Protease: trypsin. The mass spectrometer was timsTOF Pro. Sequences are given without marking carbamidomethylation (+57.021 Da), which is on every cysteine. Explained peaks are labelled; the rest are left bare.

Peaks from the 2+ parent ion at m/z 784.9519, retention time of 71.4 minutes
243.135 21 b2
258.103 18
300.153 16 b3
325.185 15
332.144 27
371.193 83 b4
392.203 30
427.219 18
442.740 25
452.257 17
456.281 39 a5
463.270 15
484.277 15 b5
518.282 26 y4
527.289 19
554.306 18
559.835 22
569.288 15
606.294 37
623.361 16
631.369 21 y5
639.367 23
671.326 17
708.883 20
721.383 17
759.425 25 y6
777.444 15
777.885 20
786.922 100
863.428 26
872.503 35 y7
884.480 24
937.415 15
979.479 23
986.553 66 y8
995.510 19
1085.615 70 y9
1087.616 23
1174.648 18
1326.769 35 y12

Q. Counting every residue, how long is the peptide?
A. 14 residues long.

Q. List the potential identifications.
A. IEGAIVNLQIEELK (prob. 0.99)

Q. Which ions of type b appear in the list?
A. b2, b3, b4 and b5.

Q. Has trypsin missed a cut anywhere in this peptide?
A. It has none.

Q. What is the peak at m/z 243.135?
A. The signal at m/z 243.135 corresponds to b2, namely the first 2 residues (IE), charge 1+.